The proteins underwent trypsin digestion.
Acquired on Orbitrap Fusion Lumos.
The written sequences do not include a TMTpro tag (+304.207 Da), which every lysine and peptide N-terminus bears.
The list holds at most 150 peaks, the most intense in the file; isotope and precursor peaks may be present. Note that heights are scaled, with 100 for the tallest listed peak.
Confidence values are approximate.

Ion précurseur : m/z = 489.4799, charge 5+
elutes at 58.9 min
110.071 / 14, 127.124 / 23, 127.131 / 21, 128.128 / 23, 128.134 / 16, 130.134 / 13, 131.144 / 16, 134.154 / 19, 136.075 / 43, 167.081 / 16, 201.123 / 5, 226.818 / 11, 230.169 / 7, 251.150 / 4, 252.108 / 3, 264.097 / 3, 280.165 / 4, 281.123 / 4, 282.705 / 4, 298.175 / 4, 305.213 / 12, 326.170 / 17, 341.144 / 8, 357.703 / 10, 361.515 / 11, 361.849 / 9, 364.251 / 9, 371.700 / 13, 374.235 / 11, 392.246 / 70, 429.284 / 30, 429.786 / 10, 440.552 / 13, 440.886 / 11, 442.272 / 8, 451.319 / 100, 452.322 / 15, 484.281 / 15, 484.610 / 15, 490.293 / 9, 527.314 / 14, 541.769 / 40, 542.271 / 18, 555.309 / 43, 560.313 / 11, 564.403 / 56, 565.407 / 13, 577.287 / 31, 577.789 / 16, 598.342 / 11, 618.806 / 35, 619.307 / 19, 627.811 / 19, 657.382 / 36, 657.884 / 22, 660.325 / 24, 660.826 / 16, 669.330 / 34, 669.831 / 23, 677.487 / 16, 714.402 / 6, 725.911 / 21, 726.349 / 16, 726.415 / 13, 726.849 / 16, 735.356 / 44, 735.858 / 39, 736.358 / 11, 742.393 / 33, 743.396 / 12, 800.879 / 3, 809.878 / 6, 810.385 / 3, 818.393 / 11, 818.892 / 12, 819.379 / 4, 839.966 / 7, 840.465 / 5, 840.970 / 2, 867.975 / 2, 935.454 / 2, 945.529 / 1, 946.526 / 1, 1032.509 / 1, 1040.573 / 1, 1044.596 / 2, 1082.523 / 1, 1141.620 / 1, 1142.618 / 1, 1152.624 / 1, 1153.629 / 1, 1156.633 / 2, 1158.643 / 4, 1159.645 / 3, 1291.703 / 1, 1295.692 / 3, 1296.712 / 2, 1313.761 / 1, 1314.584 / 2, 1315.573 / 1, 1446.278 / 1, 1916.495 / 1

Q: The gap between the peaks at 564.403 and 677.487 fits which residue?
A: The match is leucine or isoleucine (L/I): gap 113.084, residue mass 113.084.

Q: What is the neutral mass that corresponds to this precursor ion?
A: That works out to 2442.363 Da: (m/z − 1.00728) × 5.

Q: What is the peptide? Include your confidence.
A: {"HYHPQDATTNPSLLLK": "90%"}

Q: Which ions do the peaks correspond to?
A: 110.071: Imm-H | 127.124: reporter | 127.131: reporter | 128.128: reporter | 128.134: reporter | 130.134: reporter | 131.144: reporter | 134.154: reporter | 136.075: Imm-Y | 201.123: SL internal | 280.165: PSL-H2O internal | 282.705: y2^2+ | 298.175: PSL internal | 305.213: intact tag | 341.144: PQD internal | 361.515: b6^3+ | 361.849: b6^3+ 13C | 371.700: b3^2+ | 442.272: b1 | 451.319: y1 | 452.322: y1 13C | 541.769: b6^2+ | 542.271: b6^2+ 13C | 564.403: y2 | 565.407: y2 13C | 577.287: b7^2+ | 577.789: b7^2+ 13C | 618.806: b8-H2O^2+ | 619.307: b8-H2O^2+ 13C | 627.811: b8^2+ | 669.330: b9-H2O^2+ | 669.831: b9-H2O^2+ 13C | 677.487: y3 | 714.402: a3 | 726.349: b10-H2O^2+ | 726.849: b10-H2O^2+ 13C | 735.356: b10^2+ | 735.858: b10^2+ 13C | 736.358: b10^2+ 13C2 | 742.393: b3 | 743.396: b3 13C | 818.393: b12-H2O^2+ | 818.892: b12-NH3^2+ | 1082.523: b6

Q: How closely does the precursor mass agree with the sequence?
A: The theoretical value, m/z 489.4776, yields a relative error of +4.7 ppm.